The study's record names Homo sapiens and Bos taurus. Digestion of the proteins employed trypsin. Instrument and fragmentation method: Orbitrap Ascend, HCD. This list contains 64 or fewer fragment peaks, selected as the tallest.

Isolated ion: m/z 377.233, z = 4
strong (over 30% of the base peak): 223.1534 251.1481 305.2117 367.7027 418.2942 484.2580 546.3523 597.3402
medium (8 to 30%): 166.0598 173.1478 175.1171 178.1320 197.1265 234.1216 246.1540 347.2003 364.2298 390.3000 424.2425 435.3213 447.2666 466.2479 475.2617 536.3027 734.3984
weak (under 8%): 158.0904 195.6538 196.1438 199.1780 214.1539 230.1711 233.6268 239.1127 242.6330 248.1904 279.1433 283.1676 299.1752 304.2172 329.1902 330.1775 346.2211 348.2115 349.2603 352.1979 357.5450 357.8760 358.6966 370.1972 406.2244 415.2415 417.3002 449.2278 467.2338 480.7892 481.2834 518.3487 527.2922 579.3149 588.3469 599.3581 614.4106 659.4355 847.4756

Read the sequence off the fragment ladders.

The neutral mass of the precursor (m/z 377.233, 4+) is 1504.903 Da.

Here is the y series, read from the C-terminus and starting from water plus a proton (19.018):
y1 175.1171: +156.0993 = R
y2 246.1540: +71.0369 = A
y3 347.2003: +101.0463 = T
y4 484.2580: +137.0577 = H
y5 597.3402: +113.0822 = L/I
y6 734.3984: +137.0582 = H
y7 847.4756: +113.0772 = L/I
Last y ion to whole peptide (MH+): 658.43 = a gap, left open

Take a proton (1.007) as the start and read the b series from the N-terminus:
b1 418.2942: +417.2869 = L/I with the terminal +304.21
b2 546.3523: +128.0581 = Q
b3 659.4355: +113.0832 = L/I

Match: (+304.21)-LQILHIHTAR, calculated mass 1504.916 Da. Note that the steps do not separate L from I.

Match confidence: 99%
Assignments: y1-17 at 158.0904, y1 at 175.1171, int LH-28 at 223.1534, y4-18(2+) at 233.6268, y4-17(2+) at 234.1216, int HT at 239.1127, y4(2+) at 242.6330, y2 at 246.1540, int LH at 251.1481, y7(3+) at 283.1676, y5(2+) at 299.1752, whole tag at 305.2117, y3-18 at 329.1902, y3-17 at 330.1775, y3 at 347.2003, y6-18(2+) at 358.6966, int ILH at 364.2298, y6(2+) at 367.7027, a1 at 390.3000, y7-18(2+) at 415.2415, b1 at 418.2942, y7(2+) at 424.2425, y4-18 at 466.2479, y4-17 at 467.2338, y8(2+) at 480.7892, y4 at 484.2580, y9-17(2+) at 536.3027, b2 at 546.3523, y5 at 597.3402, b3 at 659.4355, y6 at 734.3984, y7 at 847.4756